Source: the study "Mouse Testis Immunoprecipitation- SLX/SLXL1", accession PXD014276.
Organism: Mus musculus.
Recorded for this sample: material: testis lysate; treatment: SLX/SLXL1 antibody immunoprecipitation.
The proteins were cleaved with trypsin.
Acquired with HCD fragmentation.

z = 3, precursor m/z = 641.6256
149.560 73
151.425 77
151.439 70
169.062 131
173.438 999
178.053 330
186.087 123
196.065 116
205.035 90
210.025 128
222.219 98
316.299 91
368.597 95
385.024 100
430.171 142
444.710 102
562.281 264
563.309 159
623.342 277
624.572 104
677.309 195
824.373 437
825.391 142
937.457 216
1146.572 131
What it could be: {"GQYEHYHAIFDQMQR": "90%"}
Modifications: none | Formula: C85H119N25O25S | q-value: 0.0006 | Neutral mass: 1921.855 Da | Residues whose order the peaks leave open: G1-Q2, Y3-A8, Q12-R15
Peak labels:
* 824.373 = y6
* 562.281 = y4
* 937.457 = y7
* 677.309 = y5
* 430.171 = internal-YEH
* 169.062 = b2-NH3
* 186.087 = b2